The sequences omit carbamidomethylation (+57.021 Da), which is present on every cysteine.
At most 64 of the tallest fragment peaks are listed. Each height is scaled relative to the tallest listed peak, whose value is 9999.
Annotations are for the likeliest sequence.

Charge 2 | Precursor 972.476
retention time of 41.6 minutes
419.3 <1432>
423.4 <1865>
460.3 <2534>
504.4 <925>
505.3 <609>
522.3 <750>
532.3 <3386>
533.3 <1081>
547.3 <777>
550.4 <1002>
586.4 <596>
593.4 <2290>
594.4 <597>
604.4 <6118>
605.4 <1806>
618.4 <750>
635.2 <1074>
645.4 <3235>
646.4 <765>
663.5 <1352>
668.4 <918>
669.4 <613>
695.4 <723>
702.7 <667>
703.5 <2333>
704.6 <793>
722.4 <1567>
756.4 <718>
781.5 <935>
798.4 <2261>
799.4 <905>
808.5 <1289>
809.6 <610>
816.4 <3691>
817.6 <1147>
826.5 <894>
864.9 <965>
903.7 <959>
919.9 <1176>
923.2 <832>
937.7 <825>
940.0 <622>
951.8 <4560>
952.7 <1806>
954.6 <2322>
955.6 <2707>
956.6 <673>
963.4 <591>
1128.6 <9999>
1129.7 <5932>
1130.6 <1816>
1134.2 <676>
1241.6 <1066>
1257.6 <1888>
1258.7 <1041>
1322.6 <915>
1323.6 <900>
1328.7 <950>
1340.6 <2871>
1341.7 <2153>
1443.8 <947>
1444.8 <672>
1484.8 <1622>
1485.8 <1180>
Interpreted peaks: y4 (460.3), y5 (547.3), y6 (604.4), y7 (703.5), y9 (903.7), y11 (1128.6), y12 (1257.6), y13 (1328.7), y14 (1443.8), y14(2+) (722.4), b12 (1241.6), b13 (1340.6), b15 (1484.8), y6-H2O (586.4), b13-H2O (1322.6), b8-H2O or y8-H2O (798.4), b8 or y8 (816.4), precursor-H2O(2+) (963.4), y6 13C (605.4), y7 13C (704.6), y11 13C (1129.7), y12 13C (1258.7), b13 13C (1341.7), y14 13C (1444.8), b15 13C (1485.8)
Proposed peptide: SEGVQDAEPQSLVGSPSTR (0.90)
Molecular formula: C79H130N24O33 | Calculated mass: 1942.9232 Da | Intensity explained: 52% | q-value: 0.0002 | From protein: Rho guanine nucleotide exchange factor 12 (Arhgef12, Q8R4H2) | Location: 327-345 | Order not shown by the fragments: S1-Q5, P9-Q10, S11-L12, P16-R19

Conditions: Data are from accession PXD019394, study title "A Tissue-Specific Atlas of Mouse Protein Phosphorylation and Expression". The sample under study is from Mus musculus. The sample: run type: fraction series; material: brain; extract: whole proteome, in-gel tryptic digest; fraction: 3. Enzyme used for proteolysis: trypsin. Note that the data were acquired on LTQ Orbitrap with CID fragmentation. Fragment tolerance: 0.5 m/z.